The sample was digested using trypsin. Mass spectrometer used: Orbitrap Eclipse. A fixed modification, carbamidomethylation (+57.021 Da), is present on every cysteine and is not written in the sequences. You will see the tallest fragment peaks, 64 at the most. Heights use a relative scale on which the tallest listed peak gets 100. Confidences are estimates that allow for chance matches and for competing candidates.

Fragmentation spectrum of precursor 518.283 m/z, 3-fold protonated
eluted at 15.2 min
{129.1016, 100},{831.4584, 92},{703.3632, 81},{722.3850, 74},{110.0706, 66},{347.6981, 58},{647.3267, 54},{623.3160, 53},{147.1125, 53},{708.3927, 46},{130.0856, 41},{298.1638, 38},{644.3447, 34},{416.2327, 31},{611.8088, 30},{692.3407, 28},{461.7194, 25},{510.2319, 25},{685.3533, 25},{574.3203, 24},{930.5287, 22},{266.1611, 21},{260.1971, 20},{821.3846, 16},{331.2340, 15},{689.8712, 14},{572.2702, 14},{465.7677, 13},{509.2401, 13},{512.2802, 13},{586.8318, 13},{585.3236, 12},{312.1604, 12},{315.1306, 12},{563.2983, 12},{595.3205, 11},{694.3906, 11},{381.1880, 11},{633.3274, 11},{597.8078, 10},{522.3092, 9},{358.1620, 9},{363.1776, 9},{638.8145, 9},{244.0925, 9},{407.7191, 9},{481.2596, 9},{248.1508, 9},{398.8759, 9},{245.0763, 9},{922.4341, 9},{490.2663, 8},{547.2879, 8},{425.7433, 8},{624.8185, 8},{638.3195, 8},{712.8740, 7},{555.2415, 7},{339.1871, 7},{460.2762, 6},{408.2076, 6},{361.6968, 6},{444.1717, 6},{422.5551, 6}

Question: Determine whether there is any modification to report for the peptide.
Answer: Modifications to report: none.

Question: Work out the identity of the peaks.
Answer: y1 = 147.1125 | y2 = 260.1971 | y3 = 331.2340 | y4 = 460.2762 | y5 = 574.3203 | y6 = 703.3632 | y7 = 831.4584 | y7 2+ = 416.2327 | y8 = 930.5287 | y8 2+ = 465.7677 | y9 2+ = 522.3092 | y10 2+ = 586.8318 | y11 2+ = 644.3447 | y12 2+ = 708.3927 | b2 = 266.1611 | b3 = 381.1880 | b4 = 510.2319 | b5 = 623.3160 | b5 2+ = 312.1604 | b6 = 722.3850 | b6 2+ = 361.6968 | b7 2+ = 425.7433 | b8 2+ = 490.2663 | b9 2+ = 547.2879 | b10 2+ = 611.8088 | b11 2+ = 647.3267 | y1-H2O = 129.1016 | y1-NH3 = 130.0856 | y6-H2O = 685.3533 | y7-NH3 2+ = 407.7191 | b2-H2O = 248.1508 | b3-H2O = 363.1776 | b8-H2O 2+ = 481.2596 | b11-H2O 2+ = 638.3195 | b11-NH3 2+ = 638.8145 | a5 = 595.3205 | a6 = 694.3906 | p-H2O 3+ = 512.2802 | internal-EN = 244.0925 | internal-DE = 245.0763 | internal-NEA = 315.1306 | internal-DEL = 358.1620 | internal-ENEA = 444.1717 | imm. H = 110.0706

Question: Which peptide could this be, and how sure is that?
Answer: HKDELVKENEALK (high, 99%)

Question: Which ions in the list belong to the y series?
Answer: y1, y2, y3, y4, y5, y6, y7, y8, y9, y10, y11 and y12.

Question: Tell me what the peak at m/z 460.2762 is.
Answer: For m/z 460.2762, the assignment is y4: the last 4 residues (EALK), charge 1+.